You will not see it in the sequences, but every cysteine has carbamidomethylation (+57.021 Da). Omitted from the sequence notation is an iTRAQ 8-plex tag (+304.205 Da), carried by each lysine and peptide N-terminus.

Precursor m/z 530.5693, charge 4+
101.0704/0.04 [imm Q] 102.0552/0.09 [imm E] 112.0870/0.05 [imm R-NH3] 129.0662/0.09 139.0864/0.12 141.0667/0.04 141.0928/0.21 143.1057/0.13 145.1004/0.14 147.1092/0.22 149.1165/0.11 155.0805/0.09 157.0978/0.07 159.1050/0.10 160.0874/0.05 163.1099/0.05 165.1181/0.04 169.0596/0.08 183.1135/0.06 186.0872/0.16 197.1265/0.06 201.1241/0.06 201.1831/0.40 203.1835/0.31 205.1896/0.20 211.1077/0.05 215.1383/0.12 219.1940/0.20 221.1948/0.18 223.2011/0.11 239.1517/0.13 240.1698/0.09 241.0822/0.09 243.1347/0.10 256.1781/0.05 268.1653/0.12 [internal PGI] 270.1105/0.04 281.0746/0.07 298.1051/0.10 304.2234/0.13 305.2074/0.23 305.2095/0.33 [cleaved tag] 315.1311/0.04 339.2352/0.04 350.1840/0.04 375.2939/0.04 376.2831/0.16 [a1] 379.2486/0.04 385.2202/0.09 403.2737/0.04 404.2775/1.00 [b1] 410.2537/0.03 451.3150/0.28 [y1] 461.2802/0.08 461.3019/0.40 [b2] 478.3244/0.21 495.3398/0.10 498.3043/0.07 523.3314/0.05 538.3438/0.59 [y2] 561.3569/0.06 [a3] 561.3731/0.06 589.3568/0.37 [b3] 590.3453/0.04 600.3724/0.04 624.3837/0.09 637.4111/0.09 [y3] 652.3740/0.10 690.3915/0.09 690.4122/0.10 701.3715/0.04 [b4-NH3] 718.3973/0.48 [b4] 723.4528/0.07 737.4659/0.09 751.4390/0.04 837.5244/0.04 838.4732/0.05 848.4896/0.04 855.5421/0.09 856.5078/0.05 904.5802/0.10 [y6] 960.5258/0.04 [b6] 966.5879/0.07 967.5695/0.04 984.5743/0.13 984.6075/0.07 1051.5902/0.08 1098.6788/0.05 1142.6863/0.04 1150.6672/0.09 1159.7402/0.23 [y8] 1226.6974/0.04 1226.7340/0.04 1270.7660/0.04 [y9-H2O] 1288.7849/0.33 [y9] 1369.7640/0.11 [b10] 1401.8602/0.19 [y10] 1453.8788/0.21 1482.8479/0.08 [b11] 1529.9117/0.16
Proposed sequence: VGQEIEVRPGIVSK
Estimated probability: 0.99
Could also be: none in contention
Molecular formula: C80[13C]14H163N25[15N]2O27
Theoretical neutral mass: 2118.2622 Da
Mass error: -6.7 ppm
Matched intensity: 41%
Bonds covered: 11 of 13
Neutral mass: 2118.248 Da
Order taken from the database: V7-R8, P9-G10

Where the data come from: Sample from Mus musculus. Experimental condition: material: cultured fibroblast cells; time: 24 h treatment; medium: DMEM with 10% fetal bovine serum; mixed in run: normal NIH-3T3 and Ras-transformed NIH-3T3 cells treated with vehicle (DMSO), geldanamycin, PU-H71 or pochoxime A. enzyme=trypsin. The instrument in this experiment was TripleTOF 5600.